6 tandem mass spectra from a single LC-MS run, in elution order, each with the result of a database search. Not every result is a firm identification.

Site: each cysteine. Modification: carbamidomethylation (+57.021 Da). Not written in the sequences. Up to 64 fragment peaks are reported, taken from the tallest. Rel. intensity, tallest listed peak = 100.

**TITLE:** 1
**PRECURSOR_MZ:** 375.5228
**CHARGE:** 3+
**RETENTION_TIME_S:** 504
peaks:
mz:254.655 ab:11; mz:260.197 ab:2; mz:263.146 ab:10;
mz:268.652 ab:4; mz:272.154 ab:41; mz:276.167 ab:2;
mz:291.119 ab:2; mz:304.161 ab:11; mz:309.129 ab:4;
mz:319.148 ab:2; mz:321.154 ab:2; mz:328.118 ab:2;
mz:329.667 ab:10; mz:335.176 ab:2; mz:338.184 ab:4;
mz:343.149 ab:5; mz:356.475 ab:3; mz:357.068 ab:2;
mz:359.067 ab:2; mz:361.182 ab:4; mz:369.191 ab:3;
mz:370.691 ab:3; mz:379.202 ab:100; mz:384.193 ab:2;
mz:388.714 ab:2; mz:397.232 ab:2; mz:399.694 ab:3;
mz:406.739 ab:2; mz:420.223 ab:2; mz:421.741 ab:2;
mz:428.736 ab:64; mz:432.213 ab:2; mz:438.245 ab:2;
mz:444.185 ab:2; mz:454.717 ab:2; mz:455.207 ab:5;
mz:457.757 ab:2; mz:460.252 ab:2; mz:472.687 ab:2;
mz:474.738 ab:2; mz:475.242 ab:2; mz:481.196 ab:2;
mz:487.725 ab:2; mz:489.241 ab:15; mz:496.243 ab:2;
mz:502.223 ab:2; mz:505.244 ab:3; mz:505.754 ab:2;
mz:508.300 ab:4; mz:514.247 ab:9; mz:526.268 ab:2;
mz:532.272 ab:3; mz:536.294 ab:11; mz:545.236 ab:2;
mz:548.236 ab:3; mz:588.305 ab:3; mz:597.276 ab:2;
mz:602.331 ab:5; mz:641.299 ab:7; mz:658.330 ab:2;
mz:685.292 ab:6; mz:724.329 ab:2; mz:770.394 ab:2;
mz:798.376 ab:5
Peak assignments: no assignments
Peptide candidates: no peptide assigned

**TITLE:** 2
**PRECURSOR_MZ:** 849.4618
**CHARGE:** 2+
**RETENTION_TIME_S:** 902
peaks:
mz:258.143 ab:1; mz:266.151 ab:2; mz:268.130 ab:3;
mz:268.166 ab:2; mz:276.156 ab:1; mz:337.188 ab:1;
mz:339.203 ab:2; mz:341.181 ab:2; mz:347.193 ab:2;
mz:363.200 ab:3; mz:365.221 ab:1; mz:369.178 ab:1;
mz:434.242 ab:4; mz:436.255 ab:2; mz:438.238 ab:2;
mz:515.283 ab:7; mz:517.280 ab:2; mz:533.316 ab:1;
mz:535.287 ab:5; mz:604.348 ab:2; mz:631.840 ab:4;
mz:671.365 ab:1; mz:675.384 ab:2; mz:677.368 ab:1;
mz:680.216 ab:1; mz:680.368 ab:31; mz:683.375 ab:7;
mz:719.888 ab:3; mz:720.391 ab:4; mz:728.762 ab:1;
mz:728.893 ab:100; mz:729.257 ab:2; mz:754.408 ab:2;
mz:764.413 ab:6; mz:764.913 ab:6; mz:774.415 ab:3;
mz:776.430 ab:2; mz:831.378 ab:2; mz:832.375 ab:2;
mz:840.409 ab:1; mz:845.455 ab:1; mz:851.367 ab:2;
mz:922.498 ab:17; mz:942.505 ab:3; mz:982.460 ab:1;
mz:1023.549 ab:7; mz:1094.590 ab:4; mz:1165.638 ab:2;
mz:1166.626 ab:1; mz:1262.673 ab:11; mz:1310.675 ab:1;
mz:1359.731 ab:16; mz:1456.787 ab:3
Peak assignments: no assignments
Peptide candidates: no peptide assigned

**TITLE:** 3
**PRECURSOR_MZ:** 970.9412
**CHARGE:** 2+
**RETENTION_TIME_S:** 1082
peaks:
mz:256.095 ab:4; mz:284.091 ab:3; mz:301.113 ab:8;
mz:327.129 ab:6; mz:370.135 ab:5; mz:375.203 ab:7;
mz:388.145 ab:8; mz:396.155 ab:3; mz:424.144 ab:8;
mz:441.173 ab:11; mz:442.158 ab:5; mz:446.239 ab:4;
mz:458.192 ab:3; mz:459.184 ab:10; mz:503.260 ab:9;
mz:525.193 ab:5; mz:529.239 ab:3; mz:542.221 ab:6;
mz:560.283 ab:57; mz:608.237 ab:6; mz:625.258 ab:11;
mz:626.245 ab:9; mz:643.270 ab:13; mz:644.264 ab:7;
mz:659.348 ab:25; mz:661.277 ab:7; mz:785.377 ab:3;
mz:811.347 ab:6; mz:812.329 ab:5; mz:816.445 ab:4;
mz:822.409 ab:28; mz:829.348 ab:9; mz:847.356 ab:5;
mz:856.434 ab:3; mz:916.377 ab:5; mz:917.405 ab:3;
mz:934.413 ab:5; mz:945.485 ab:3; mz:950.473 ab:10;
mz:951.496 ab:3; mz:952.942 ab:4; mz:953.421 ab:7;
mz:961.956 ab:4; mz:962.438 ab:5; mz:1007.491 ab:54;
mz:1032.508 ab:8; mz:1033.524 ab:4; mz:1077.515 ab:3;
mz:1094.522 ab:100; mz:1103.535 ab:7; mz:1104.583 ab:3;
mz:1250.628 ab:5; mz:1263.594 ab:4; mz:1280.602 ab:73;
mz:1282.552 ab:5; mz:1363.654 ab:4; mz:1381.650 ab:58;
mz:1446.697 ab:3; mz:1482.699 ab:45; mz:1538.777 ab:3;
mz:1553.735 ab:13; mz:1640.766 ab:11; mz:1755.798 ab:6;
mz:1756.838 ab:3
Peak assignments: no assignments
Peptide candidates: no confident match

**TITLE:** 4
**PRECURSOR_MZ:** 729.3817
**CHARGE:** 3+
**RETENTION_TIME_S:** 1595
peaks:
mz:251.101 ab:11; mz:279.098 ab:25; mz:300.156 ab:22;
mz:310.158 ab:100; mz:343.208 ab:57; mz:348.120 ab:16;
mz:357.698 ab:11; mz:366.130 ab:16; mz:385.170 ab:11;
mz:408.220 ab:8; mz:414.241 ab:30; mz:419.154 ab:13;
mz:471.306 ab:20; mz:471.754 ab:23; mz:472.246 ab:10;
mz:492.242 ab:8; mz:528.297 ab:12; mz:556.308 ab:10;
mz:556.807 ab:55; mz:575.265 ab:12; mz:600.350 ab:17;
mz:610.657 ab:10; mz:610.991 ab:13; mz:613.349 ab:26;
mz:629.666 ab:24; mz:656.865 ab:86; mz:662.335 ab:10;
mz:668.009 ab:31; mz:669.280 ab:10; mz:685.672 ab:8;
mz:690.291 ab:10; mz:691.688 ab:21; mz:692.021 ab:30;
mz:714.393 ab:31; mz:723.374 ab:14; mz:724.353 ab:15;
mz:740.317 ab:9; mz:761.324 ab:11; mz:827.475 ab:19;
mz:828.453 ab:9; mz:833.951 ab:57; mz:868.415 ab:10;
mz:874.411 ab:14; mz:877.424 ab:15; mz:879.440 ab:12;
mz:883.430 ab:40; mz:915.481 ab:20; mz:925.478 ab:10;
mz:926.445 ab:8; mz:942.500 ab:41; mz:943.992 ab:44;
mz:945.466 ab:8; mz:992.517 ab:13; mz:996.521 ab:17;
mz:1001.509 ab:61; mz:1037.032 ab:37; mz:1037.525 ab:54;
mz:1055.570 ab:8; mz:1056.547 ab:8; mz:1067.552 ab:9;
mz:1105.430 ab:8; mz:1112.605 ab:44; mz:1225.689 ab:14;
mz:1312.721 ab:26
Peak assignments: no assignments
Peptide candidates: no reliable match

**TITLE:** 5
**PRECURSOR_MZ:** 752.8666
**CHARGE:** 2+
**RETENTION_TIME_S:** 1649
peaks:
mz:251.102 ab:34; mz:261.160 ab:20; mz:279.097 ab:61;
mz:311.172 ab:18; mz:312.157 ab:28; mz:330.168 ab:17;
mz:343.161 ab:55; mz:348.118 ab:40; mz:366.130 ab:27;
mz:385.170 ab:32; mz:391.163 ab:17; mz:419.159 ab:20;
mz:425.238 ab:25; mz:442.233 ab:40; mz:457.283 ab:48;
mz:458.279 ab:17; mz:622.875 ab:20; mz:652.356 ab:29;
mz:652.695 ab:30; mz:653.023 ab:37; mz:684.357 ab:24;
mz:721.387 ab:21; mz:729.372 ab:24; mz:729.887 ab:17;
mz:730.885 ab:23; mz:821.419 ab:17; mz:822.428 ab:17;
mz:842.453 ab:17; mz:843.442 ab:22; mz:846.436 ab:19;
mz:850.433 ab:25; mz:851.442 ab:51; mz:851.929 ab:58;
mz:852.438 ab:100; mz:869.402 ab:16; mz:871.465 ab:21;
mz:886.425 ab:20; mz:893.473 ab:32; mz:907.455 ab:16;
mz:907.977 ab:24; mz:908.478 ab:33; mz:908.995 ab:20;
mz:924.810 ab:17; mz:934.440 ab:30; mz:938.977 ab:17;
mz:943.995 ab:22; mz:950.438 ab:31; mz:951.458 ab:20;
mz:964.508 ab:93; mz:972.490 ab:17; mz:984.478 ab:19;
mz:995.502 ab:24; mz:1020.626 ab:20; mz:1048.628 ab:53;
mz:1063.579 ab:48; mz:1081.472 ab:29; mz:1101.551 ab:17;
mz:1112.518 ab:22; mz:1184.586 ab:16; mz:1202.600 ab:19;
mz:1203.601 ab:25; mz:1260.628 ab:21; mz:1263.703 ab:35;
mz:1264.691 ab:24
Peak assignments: no assignments
Peptide candidates: none found

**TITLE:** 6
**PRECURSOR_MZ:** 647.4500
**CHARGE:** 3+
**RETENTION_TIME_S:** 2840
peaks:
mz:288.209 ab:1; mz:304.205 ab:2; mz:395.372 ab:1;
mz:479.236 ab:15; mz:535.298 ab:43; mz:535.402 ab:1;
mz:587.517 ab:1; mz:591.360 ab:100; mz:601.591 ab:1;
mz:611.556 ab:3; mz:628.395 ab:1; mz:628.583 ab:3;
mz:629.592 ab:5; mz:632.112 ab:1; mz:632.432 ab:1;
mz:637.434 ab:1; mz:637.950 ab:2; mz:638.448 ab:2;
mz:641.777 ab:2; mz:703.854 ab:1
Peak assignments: no assignments
Peptide candidates: unknown

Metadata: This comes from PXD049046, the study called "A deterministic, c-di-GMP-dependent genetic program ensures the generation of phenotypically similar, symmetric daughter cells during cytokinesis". The sample under study is from Myxococcus xanthus. Sample details: material: cells; treatment: biotin 100 µM and cephalexin 35 µg/ml; time: 4 h; medium: 1% CTT liquid medium; extract: streptavidin enrichment of biotinylated proteins, on-bead tryptic digest. Proteins were proteolysed with trypsin. Fragmentation: HCD; instrument: Orbitrap Exploris 480.